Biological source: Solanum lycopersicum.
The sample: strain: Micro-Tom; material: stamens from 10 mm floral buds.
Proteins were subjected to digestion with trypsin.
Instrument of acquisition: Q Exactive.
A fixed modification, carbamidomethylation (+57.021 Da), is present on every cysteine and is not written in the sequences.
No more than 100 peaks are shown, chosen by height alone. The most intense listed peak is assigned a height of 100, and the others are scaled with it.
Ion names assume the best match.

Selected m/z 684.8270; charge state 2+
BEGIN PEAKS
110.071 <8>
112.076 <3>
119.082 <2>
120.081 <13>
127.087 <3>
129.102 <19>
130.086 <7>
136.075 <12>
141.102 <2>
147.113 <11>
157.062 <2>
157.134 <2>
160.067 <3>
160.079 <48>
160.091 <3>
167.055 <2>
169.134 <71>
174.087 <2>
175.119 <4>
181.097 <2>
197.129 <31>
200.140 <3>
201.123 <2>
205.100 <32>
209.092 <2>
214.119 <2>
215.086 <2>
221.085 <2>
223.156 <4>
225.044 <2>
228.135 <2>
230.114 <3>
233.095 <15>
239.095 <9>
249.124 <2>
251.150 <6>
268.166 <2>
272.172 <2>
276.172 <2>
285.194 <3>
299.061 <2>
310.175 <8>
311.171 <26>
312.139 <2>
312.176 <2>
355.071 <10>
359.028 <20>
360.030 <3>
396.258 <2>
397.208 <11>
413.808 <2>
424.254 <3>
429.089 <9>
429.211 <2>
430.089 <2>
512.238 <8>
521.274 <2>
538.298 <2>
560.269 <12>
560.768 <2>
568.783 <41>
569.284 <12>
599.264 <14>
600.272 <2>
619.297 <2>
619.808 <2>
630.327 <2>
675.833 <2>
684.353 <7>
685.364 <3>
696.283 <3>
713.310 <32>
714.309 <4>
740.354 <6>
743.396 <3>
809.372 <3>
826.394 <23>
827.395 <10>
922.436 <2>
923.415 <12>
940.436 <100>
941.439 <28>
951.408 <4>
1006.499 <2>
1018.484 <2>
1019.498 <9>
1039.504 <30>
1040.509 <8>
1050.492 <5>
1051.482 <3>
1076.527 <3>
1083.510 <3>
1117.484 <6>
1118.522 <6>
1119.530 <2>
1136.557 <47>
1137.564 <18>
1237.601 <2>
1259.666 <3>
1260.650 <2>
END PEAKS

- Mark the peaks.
  147.113,y1
310.175,y2
397.208,y3
512.238,y4
599.264,y5
713.310,y6
826.394,y7
940.436,y8
1039.504,y9
1136.557,y10
568.783,y10++
1237.601,y11
233.095,b2
429.211,b4
129.102,y1-H2O
130.086,y1-NH3
696.283,y6-NH3
809.372,y7-NH3
923.415,y8-NH3
560.269,y10-NH3++
215.086,b2-H2O
312.139,b3-H2O
205.100,a2
169.134,int PV-CO
197.129,int PV
200.140,int NL-CO
214.119,int VN
228.135,int NL
311.171,int PVN
424.254,int PVNL
538.298,int PVNLN
136.075,imm. Y
312.176,int PVN isotope
560.768,y10-NH3++ isotope
569.284,y10++ isotope
600.272,y5 isotope
714.309,y6 isotope
827.395,y7 isotope
941.439,y8 isotope
1040.509,y9 isotope
1137.564,y10 isotope

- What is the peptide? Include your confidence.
  MTPVNLNSDSYK (confident)

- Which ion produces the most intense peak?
  The ion y8 accounts for m/z 940.436: the last 8 residues (NLNSDSYK), charge 1+.

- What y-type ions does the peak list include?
  y1, y2, y3, y4, y5, y6, y7, y8, y9, y10 and y11.

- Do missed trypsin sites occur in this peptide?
  None.

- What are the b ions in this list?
  b2 and b4.